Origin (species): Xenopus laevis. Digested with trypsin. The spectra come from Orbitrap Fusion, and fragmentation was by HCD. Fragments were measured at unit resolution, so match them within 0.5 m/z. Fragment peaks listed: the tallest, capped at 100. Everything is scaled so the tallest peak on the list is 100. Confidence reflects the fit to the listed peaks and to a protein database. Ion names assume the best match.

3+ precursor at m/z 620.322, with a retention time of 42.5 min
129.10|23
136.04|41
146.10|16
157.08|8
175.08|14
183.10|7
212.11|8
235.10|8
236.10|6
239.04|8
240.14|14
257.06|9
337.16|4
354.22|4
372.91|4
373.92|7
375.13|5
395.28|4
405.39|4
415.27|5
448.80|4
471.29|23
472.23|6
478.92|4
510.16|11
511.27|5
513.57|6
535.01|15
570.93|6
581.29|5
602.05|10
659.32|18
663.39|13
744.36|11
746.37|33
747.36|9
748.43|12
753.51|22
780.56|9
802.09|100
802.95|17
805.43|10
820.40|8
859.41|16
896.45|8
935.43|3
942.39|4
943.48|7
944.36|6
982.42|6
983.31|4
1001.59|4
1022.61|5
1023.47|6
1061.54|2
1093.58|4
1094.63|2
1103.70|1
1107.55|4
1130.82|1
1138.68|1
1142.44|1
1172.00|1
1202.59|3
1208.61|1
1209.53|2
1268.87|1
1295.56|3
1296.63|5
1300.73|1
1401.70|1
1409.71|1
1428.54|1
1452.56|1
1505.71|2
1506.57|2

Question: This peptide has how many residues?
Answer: Its length is 17 residues.

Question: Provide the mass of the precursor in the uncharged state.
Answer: The calculation (m/z − 1.00728) × 3 returns 1857.944 Da.

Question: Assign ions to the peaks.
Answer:
ion	m/z
b2 2+	129.10
imm(Y)	136.04
y1-H2O	157.08
y1	175.08
b2-H2O	239.04
b2-NH3	240.14
b2	257.06
b3-NH3	337.16
b3	354.22
y4	471.29
y4 isotope	472.23
y15 3+	535.01
y6	659.32
y14-H2O 2+	744.36
y7	746.37
y7 isotope	747.36
y14 2+	753.51
y15 2+	802.09
y8	859.41
b9-H2O	982.42
b9-H2O isotope	983.31
y9	1022.61
y10	1093.58
y10 isotope	1094.63
y11	1208.61
y12	1295.56
y14	1505.71
y14 isotope	1506.57

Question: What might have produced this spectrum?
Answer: QQPPLSDAYLSGMPAKR, 99%